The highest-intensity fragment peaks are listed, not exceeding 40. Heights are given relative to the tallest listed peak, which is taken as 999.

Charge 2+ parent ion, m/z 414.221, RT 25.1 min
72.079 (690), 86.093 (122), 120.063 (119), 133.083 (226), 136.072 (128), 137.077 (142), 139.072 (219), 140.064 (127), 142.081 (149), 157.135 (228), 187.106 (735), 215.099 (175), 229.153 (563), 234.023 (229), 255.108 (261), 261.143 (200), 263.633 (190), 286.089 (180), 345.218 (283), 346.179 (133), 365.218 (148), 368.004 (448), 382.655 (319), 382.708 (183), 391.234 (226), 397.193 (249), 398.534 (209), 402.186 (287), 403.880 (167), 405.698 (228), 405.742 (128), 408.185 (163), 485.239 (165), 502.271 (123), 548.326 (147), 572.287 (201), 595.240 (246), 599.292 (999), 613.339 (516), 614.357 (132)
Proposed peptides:
#1 DVNRNPL (80%)
Measured neutral mass: 826.427 Da
Peak annotations: 72.079 Imm-V | 86.093 Imm-L/I | 187.106 a2 | 215.099 b2 | 229.153 y2 | 405.698 precursor-NH3++ | 485.239 b4 | 599.292 b5 | 613.339 y5

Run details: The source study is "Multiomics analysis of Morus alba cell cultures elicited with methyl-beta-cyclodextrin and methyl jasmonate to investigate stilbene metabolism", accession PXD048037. The sample comes from Morus alba. Sample details: material: suspension culture cells; extract: total protein, phenol extraction, tryptic digest. The proteins had been digested by trypsin. How were the spectra acquired? On 6550 iFunnel Q-TOF LC/MS, using CID.